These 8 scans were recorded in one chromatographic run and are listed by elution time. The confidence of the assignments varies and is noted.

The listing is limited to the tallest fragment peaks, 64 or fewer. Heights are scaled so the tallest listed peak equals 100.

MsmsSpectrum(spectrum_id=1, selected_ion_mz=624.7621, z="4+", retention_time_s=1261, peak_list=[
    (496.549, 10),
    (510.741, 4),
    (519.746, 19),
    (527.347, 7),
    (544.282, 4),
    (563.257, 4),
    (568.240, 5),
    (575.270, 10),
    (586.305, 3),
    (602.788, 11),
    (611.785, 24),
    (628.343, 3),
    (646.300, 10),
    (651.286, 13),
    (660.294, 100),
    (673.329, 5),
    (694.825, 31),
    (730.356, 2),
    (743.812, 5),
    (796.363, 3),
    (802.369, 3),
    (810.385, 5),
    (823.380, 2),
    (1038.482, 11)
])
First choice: AQS[Phospho]VSLEGSAPS[Phospho]PSPMHSHHHR, 45%; AQSVS[Phospho]LEGSAPS[Phospho]PSPMHSHHHR, 40%
Positional isomers that this scan does not fully resolve.
What each peak is (top candidate): 586.305 is y4 | 673.329 is y5 | 810.385 is y6 | 1038.482 is y8 | 519.746 is y8++ | 563.257 is y9++ | 611.785 is y10++ | 743.812 is y12++ | 510.741 is y8-H2O++ | 602.788 is y10-H2O++ | 646.300 is y11-H3PO4++ | 694.825 is y12-H3PO4++ | 802.369 is y15-H3PO4++

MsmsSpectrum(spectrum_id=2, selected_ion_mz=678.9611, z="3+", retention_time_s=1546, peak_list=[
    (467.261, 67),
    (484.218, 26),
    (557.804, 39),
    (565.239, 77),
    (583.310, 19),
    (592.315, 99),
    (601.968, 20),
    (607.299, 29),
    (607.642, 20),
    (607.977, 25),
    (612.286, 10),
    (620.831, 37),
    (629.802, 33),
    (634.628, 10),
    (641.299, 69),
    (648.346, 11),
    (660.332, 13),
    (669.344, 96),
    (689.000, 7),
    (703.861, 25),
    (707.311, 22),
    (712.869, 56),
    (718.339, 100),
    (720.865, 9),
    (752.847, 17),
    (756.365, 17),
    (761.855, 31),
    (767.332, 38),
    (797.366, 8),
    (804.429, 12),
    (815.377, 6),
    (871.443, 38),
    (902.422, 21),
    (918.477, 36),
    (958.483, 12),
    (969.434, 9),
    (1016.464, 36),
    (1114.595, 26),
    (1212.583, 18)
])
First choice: QNTASPGS[Phospho]PVNSHLPGS[Phospho]PK, 90%
Bonds covered: 6 of 18
What each peak is: 565.239 is y5 | 815.377 is y7 | 902.422 is y8 | 1016.464 is y9 | 1212.583 is y11 | 767.332 is y14++ | 467.261 is y5-H3PO4 | 797.366 is y7-H2O | 804.429 is y8-H3PO4 | 918.477 is y9-H3PO4 | 1114.595 is y11-H3PO4 | 557.804 is y11-H3PO4++ | 641.299 is y12-H3PO4++ | 718.339 is y14-H3PO4++ | 761.855 is y15-H3PO4++ | 484.218 is b5-H2O | 648.346 is internal-PVNSHL

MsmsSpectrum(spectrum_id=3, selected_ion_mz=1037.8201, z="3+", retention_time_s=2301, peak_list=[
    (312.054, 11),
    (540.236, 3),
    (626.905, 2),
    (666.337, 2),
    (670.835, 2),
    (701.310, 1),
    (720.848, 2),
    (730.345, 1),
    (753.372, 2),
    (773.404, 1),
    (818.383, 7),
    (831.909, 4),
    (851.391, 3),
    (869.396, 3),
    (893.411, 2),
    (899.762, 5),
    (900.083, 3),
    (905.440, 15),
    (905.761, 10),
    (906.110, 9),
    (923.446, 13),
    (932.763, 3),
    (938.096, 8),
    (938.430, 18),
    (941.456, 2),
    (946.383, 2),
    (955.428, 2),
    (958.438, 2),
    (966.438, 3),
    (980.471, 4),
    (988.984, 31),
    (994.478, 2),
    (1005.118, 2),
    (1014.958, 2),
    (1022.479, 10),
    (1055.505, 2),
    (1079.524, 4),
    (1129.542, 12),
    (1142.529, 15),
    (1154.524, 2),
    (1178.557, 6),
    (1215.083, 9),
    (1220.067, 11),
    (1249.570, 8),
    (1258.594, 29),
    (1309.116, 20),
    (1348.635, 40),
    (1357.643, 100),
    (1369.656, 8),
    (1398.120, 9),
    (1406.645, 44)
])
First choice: VTVPTSGNTIES[Phospho]PLHENISNSTSFKDEK, 95%
Bonds covered: 11 of 27
What each peak is: 666.337 is y5 | 753.372 is y6 | 941.456 is y8 | 1055.505 is y9 | 1142.529 is y10 | 1369.656 is y12 | 818.383 is y14++ | 923.446 is y16++ | 1178.557 is y20++ | 1406.645 is y25++ | 938.096 is y25+++ | 1129.542 is b21++ | 1022.479 is y18-H3PO4++ | 1215.083 is y22-H3PO4++ | 1258.594 is y23-H3PO4++ | 1309.116 is y24-H3PO4++ | 1357.643 is y25-H3PO4++ | 1398.120 is y25-NH3++ | 938.430 is y25+++ iso1

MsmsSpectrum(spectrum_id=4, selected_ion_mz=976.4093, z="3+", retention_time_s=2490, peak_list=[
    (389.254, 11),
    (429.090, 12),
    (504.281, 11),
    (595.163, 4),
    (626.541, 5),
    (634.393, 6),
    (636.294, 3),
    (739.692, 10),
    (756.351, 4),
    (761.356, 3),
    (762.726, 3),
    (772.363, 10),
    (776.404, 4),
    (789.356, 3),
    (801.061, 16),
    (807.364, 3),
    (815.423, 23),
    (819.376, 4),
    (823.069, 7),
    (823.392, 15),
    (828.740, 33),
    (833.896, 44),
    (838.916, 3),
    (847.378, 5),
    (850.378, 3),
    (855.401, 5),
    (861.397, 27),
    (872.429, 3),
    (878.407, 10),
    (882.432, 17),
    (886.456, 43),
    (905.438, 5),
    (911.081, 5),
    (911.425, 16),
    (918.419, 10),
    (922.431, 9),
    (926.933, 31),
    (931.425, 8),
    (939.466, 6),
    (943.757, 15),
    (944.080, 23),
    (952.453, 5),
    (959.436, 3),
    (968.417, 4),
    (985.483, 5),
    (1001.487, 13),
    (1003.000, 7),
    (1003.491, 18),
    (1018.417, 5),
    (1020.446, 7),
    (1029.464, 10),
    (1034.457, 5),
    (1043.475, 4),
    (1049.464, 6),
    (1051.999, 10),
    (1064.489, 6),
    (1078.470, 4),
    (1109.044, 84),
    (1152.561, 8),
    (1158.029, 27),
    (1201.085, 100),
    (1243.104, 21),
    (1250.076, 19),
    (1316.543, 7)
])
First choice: S[Phospho]C[Carbamidomethyl]TPSPDQISHRAS[Phospho]LEDAPVDDLTR, 50%; SC[Carbamidomethyl]T[Phospho]PSPDQISHRAS[Phospho]LEDAPVDDLTR, 35%
Positional isomers that this scan does not fully resolve.
What each peak is (top candidate): 389.254 is y3 | 504.281 is y4 | 815.423 is y7 | 886.456 is y8 | 1001.487 is y9 | 819.376 is y14++ | 931.425 is y16++ | 1051.999 is y18++ | 1158.029 is y20++ | 1250.076 is y22++ | 429.090 is b3 | 838.916 is y15-H3PO4++ | 882.432 is y16-H3PO4++ | 922.431 is y16-H2O++ | 1003.000 is y18-H3PO4++ | 1043.475 is y18-NH3++ | 1109.044 is y20-H3PO4++ | 1152.561 is y21-H3PO4++ | 1201.085 is y22-H3PO4++ | 595.163 is b5-H2O | 968.417 is b9-H3PO4 | 850.378 is b15-H3PO4++ | 943.757 is prec-H3PO4+++

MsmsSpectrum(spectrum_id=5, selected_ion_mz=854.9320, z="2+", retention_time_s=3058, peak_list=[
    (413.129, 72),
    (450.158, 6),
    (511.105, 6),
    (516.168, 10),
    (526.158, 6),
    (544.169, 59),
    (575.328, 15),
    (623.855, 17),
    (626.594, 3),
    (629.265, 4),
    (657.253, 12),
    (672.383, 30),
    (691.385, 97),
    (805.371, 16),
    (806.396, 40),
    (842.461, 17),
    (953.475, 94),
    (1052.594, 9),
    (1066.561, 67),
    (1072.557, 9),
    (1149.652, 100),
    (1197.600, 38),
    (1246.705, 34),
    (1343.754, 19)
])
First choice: T[Phospho]PSPPPPIPEDIALGK, 70%; TPS[Phospho]PPPPIPEDIALGK, 20%
Positional isomers that this scan does not fully resolve.
What each peak is (top candidate): 842.461 is y8 | 1052.594 is y10 | 1149.652 is y11 | 575.328 is y11++ | 1246.705 is y12 | 623.855 is y12++ | 1343.754 is y13 | 672.383 is y13++

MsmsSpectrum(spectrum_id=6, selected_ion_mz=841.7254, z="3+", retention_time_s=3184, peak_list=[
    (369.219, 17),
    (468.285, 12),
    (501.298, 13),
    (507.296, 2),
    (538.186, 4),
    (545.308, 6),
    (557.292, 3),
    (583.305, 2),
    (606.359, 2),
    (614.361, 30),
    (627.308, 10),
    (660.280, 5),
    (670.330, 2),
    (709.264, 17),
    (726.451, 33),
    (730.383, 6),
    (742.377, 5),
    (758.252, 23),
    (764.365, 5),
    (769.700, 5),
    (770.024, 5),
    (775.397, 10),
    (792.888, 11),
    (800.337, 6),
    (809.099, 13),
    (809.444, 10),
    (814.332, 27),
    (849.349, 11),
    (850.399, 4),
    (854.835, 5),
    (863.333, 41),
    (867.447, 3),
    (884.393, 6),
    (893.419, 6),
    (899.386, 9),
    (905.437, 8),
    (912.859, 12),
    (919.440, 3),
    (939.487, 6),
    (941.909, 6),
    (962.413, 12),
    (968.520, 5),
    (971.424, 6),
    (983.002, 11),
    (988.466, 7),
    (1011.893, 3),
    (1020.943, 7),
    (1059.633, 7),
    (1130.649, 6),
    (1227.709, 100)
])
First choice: ESPFSTSAS[Phospho]PLLSGSQHFDVPPR, 55%; ESPFSTS[Phospho]ASPLLSGSQHFDVPPR, 10%; ES[Phospho]PFSTSASPLLSGSQHFDVPPR, 10%; ESPFST[Phospho]SASPLLSGSQHFDVPPR, 5%
Positional isomers that this scan does not fully resolve.
What each peak is (top candidate): 369.219 is y3 | 468.285 is y4 | 583.305 is y5 | 730.383 is y6 | 867.447 is y7 | 670.330 is y12++ | 775.397 is y14++ | 988.466 is y18++ | 850.399 is y15-NH3++ | 962.413 is b18-NH3++

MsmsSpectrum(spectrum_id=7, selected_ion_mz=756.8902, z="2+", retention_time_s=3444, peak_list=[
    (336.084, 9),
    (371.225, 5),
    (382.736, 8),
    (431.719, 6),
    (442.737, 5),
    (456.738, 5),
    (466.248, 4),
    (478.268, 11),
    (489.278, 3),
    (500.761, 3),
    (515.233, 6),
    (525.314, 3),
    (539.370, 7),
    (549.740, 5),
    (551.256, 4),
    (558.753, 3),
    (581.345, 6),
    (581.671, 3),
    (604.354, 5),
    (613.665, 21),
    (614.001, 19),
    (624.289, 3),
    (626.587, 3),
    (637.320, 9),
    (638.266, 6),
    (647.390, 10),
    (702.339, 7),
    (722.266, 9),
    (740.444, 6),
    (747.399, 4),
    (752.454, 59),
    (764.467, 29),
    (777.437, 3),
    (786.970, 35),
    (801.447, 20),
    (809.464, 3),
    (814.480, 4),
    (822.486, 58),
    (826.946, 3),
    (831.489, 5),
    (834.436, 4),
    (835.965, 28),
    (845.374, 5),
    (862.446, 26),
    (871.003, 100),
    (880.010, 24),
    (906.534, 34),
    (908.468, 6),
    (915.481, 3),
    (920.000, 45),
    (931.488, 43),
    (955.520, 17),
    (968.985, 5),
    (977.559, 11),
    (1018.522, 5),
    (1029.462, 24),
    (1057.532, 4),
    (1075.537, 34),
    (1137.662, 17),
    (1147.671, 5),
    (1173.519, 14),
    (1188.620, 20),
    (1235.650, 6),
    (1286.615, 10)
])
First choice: LLLGSPSSLS[Phospho]PFSK, 85%; LLLGSPSS[Phospho]LSPFSK, 10%
Positional isomers that this scan does not fully resolve.
Bonds covered: 6 of 13
What each peak is (top candidate): 478.268 is y4 | 845.374 is y7 | 1029.462 is y9 | 515.233 is y9++ | 558.753 is y10++ | 1173.519 is y11 | 1286.615 is y12 | 747.399 is y7-H3PO4 | 834.436 is y8-H3PO4 | 931.488 is y9-H3PO4 | 466.248 is y9-H3PO4++ | 1018.522 is y10-H3PO4 | 549.740 is y10-H2O++ | 1075.537 is y11-H3PO4 | 1188.620 is y12-H3PO4

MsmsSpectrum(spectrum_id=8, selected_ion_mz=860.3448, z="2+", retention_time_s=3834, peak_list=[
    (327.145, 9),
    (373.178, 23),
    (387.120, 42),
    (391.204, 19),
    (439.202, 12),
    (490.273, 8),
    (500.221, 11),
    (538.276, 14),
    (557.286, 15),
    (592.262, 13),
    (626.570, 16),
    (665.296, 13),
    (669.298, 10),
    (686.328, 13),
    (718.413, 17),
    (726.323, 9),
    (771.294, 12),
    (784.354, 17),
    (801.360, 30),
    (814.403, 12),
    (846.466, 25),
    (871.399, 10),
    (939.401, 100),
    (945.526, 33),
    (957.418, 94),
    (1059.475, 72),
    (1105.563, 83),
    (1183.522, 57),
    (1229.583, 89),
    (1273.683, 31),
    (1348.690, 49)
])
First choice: ILENSEDSS[Phospho]PEC[Carbamidomethyl]LF, 70%; ILENSEDS[Phospho]SPEC[Carbamidomethyl]LF, 15%
Positional isomers that this scan does not fully resolve.
What each peak is (top candidate): 439.202 is y3 | 665.296 is y5 | 557.286 is b5 | 686.328 is b6 | 801.360 is b7 | 669.298 is b6-NH3 | 957.418 is b9-H3PO4 | 1183.522 is b11-H3PO4

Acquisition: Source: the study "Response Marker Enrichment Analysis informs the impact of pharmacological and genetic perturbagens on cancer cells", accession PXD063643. The sample was sourced from Homo sapiens. This study builds and validates an enrichment method, Response Marker Enrichment Analysis, for inferring the effects of drugs on cancer cells from proteomics data. In this phosphoproteomics set, three acute myeloid leukaemia cell lines (P31/FUJ, MV4-11, HL-60) were treated with cytarabine for 2, 6 or 24 hours or left as controls, in triplicate, to build compound activity marker signatures. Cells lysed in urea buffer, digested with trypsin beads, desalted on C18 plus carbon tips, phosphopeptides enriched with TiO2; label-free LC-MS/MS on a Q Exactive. Sample conditions: strain: P31/FUJ; material: acute myeloid leukaemia cell line cells; health: acute myeloid leukaemia; treatment: cytarabine; dose: 2 µM; time: 24 h; extract: phosphopeptide enrichment (TiO2). Digestion of the proteins employed trypsin. The measurements were made on Q Exactive.